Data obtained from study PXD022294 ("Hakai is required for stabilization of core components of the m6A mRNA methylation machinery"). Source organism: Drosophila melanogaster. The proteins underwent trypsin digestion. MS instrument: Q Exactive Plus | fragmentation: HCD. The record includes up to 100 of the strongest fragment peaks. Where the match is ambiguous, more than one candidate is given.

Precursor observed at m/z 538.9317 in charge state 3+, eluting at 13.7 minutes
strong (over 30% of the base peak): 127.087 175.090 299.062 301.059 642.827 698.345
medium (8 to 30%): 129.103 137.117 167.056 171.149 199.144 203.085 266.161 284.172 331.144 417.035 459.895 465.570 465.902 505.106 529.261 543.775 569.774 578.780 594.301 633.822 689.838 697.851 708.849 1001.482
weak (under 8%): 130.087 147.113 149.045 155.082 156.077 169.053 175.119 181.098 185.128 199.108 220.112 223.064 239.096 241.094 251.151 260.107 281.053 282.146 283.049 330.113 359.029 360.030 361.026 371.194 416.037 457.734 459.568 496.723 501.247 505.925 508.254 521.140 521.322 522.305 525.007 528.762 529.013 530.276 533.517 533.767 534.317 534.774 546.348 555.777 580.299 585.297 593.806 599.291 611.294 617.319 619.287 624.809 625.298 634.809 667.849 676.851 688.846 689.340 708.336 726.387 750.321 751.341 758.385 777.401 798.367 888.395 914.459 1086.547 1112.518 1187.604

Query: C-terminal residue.
K, lysine.

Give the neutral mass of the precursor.
1613.773 Da [(m/z − 1.00728) × 3].

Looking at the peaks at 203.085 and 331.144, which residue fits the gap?
A residue mass of 128.059, that of glutamine (Q), matches the observed gap of 128.059.

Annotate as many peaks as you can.
- y1+, 147.113
- y2+, 284.172
- y4+, 534.317
- y6+, 777.401
- y7+, 914.459
- y7++, 457.734
- y9+, 1086.547
- y9++, 543.775
- y10+, 1187.604
- y10++, 594.301
- y11++, 642.827
- b2+, 203.085
- b3+, 331.144
- y1-H2O+, 129.103
- y1-NH3+, 130.087
- y2-H2O+, 266.161
- y9-H2O++, 534.774
- y10-H2O++, 585.297
- y11-H2O++, 633.822
- y12-H2O++, 697.851
- y12-NH3++, 698.345
- a2+, 175.090
- internal-PTTA, 371.194
- internal-PTTAH, 508.254

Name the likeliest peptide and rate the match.
AMQPTTAHNEHIHK
Confidence in the match: near certain
Could also be: n/a